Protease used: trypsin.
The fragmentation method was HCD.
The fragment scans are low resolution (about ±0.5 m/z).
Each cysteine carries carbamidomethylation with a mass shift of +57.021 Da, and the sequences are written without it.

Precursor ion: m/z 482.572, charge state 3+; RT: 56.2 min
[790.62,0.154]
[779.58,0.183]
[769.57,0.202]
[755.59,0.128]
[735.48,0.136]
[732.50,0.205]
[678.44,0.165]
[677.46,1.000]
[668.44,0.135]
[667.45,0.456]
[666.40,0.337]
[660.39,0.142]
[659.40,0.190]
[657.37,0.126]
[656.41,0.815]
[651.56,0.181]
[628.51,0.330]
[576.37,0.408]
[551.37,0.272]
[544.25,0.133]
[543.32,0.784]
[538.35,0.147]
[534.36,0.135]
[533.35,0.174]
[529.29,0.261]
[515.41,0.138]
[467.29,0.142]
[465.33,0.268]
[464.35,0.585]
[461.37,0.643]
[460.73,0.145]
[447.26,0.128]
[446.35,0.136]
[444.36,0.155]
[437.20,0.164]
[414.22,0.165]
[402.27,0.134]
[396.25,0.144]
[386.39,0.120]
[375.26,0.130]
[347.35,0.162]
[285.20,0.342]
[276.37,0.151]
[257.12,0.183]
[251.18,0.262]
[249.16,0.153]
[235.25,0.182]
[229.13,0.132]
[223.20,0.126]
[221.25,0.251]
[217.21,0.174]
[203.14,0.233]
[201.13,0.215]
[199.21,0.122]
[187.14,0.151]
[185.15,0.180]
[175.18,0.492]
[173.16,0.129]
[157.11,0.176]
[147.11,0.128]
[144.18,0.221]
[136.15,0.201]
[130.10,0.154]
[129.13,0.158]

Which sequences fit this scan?
HFEELLTDNATR
Assignment confidence: 0.99

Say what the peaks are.
175.18 (y1) | 276.37 (y2) | 285.20 (b2) | 347.35 (y3) | 414.22 (b3) | 444.36 (y4-NH3) | 461.37 (y4) | 543.32 (b4) | 544.25 (b4 M+1) | 576.37 (y5) | 656.41 (b5) | 657.37 (b5 M+1) | 677.46 (y6) | 678.44 (y6 M+1) | 769.57 (b6)